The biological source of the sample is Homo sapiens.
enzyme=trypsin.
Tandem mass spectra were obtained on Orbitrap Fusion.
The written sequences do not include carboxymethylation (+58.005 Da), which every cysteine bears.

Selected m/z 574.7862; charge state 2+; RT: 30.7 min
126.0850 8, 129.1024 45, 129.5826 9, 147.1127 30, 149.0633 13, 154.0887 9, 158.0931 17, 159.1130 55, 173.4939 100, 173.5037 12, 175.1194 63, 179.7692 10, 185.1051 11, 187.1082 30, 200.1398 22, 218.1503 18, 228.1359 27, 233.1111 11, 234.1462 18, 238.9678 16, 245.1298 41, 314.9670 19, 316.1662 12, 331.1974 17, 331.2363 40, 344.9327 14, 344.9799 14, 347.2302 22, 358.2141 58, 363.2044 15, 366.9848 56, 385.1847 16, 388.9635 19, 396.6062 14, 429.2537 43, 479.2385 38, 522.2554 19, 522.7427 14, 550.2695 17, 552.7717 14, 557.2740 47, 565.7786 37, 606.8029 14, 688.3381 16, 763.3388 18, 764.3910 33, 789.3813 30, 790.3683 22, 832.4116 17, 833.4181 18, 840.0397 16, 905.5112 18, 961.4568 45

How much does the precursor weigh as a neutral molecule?
From (m/z − 1.00728) × 2 we get 1147.558 Da.

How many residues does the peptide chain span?
Residue count: 11.

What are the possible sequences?
[Formyl]-RAEATAASTSR (highly likely)

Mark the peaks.
ion	m/z
y1-NH3+	158.09
y1+	175.12
b1+	185.11
y2-NH3+	245.13
y3+	363.20
b3+	385.18
b5+	557.27
precursor-H2O++	565.78
y8+	764.39

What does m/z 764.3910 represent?
The ion at m/z 764.3910 is y8+, corresponding to the last 8 residues (ATAASTSR), charge 1+.

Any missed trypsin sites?
1, C-terminal to R1.

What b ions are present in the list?
b1, b3 and b5.